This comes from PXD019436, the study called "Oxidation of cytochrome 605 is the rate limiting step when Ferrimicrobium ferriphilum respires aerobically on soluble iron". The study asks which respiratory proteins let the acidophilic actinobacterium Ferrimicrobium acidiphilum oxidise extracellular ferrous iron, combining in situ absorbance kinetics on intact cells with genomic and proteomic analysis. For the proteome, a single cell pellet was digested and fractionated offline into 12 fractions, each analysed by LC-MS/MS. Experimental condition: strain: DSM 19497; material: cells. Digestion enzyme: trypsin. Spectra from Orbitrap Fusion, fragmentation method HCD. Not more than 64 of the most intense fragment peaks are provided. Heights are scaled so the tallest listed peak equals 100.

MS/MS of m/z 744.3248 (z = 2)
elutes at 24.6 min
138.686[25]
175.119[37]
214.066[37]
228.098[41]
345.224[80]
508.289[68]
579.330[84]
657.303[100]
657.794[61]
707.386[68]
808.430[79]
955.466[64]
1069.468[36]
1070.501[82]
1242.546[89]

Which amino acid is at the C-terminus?
Arginine, R.

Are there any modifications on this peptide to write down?
Yep: oxidation on M7.

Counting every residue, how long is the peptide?
Number of residues: 14.

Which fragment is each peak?
175.119 [y1+], 228.098 [b3-H2O+], 345.224 [y3+], 508.289 [y4+], 579.330 [y5+], 657.303 [y12++], 707.386 [y6+], 808.430 [y7+], 955.466 [y8+], 1070.501 [y9+], 1242.546 [y11+]

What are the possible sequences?
SSAGDDM(+15.99)TQAYGLR (0.99)

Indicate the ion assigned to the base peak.
At m/z 657.303 the ion is y12++, which denotes the last 12 residues (AGDDMTQAYGLR), charge 2+.

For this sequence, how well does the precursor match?
The calculated m/z is 744.3252, so the error is -0.5 ppm.

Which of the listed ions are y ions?
y1, y3, y4, y5, y6, y7, y8, y9, y11 and y12.